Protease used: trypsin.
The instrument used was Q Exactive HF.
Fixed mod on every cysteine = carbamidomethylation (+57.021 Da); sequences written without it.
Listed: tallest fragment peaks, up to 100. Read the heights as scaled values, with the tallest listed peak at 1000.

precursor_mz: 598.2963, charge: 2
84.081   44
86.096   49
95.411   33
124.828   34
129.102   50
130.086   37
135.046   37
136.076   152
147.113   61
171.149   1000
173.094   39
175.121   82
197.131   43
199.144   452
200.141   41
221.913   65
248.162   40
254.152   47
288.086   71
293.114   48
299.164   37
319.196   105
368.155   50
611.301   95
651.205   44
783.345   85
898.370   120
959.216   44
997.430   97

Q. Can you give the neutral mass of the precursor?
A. Neutral mass = 2 × (m/z − 1.00728) = 1194.578 Da.

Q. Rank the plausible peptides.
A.
1. VVVDGDYEATK (prob. 99%)

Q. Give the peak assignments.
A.
mz,ion
84.081,Imm-K-17
129.102,y1-18
130.086,y1-17
136.076,Imm-Y
147.113,y1
171.149,a2
199.144,b2
248.162,y2
293.114,int. YE
319.196,y3
611.301,y5
783.345,y7
898.370,y8
997.430,y9